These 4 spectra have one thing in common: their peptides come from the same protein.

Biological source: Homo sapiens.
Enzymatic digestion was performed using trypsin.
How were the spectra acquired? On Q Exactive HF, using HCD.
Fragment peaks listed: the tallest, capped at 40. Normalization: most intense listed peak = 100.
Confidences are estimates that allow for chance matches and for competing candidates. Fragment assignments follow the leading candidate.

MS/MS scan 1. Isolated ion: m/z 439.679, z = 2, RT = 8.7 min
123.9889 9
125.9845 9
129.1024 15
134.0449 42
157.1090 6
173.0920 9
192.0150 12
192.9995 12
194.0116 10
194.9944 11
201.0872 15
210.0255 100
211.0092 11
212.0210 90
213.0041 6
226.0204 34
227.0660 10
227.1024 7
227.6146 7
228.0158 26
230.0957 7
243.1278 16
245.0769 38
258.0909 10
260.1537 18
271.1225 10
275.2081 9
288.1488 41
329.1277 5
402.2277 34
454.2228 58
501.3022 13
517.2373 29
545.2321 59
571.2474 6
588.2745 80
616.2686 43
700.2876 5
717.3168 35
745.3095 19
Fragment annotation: 134.0449 [y1], 288.1488 [b2], 545.2321 [b4], 616.2686 [b5], 745.3095 [b6], 245.0769 [y2-H2O], 271.1225 [b2-NH3], 260.1537 [a2], 517.2373 [a4], 588.2745 [a5], 717.3168 [a6], 329.1277 [internal PC(cam)A]
ID: RMPC(cam)AED [0.95]

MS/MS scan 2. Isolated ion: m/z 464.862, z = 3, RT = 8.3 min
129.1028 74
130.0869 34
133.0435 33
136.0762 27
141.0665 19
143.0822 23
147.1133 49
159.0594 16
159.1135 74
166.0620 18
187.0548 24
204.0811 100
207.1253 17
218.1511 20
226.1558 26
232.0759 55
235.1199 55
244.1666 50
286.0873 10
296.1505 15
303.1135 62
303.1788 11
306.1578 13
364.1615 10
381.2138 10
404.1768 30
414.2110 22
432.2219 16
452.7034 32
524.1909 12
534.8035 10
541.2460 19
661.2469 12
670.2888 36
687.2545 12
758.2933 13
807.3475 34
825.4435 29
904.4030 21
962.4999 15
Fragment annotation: 147.1133 [y1], 218.1511 [y2], 381.2138 [y3], 541.2460 [y4], 670.2888 [y5], 807.3475 [y6], 404.1768 [y6^2], 904.4030 [y7], 452.7034 [y7^2], 364.1615 [y9^3], 232.0759 [b2], 303.1135 [b3], 129.1028 [y1-H2O], 130.0869 [y1-NH3], 133.0435 [a1], 204.0811 [a2], 143.0822 [internal AA], 207.1253 [internal PH-CO], 235.1199 [internal PH], 524.1909 [internal PHEC(cam)], 687.2545 [internal PHEC(cam)Y], 758.2933 [internal PHEC(cam)YA], 136.0762 [imm Y]
ID: C(cam)AAADPHEC(cam)YAK [0.99]

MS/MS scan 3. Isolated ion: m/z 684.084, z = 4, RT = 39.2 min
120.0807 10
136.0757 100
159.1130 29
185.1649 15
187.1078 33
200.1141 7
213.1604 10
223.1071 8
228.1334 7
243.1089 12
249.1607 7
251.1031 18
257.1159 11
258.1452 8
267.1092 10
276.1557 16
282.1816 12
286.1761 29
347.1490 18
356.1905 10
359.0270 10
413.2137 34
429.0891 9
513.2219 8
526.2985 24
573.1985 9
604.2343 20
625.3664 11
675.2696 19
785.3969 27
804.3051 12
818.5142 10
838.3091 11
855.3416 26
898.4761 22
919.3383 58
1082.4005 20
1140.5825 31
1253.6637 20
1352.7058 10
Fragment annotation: 276.1557 [y2], 413.2137 [y3], 526.2985 [y4], 625.3664 [y5], 785.3969 [y6], 898.4761 [y7], 1140.5825 [y9], 1253.6637 [y10], 200.1141 [b1], 347.1490 [b2], 604.2343 [b4], 675.2696 [b5], 804.3051 [b6], 919.3383 [b7], 1082.4005 [b8], 258.1452 [y2-H2O], 855.3416 [b7-CH4SO], 159.1130 [internal SV-CO], 185.1649 [internal VL-CO], 187.1078 [internal SV], 213.1604 [internal VL], 228.1334 [internal LN], 243.1089 [internal NQ], 267.1092 [internal HE], 286.1761 [internal SVV], 356.1905 [internal LNQ], 573.1985 [internal PC(cam)AED], 136.0757 [imm Y]
ID: (carb)-RM(ox)PC(cam)AEDYLSVVLNQLC(cam)VLHEK [0.90]

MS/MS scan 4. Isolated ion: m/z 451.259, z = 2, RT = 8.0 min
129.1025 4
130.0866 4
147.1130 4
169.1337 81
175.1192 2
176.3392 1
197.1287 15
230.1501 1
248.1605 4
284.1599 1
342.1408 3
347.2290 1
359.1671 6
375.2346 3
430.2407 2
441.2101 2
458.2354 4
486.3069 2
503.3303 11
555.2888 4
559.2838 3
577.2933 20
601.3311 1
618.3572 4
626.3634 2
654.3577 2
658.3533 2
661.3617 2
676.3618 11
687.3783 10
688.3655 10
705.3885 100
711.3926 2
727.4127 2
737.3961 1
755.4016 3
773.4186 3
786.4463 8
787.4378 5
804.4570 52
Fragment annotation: 147.1130 [y1], 248.1605 [y2], 347.2290 [y3], 503.3303 [y4], 618.3572 [y5], 705.3885 [y6], 804.4570 [y7], 197.1287 [b2], 284.1599 [b3], 555.2888 [b5], 654.3577 [b6], 755.4016 [b7], 129.1025 [y1-H2O], 130.0866 [y1-NH3], 230.1501 [y2-H2O], 486.3069 [y4-NH3], 601.3311 [y5-NH3], 687.3783 [y6-H2O], 688.3655 [y6-NH3], 786.4463 [y7-H2O], 787.4378 [y7-NH3], 737.3961 [b7-H2O], 169.1337 [a2], 626.3634 [a6], 727.4127 [a7], 359.1671 [internal SDR], 458.2354 [internal VSDR]
ID: PVSDRVTK [0.99]

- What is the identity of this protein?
  Albumin (ALB, P02768).

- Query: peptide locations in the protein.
  CAAADPHECYAK (385-396), RMPCAED (469-475), RMPCAEDYLSVVLNQLCVLHEK (469-490), PVSDRVTK (492-499).

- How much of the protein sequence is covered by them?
  Covered residues: 42/609 (7%).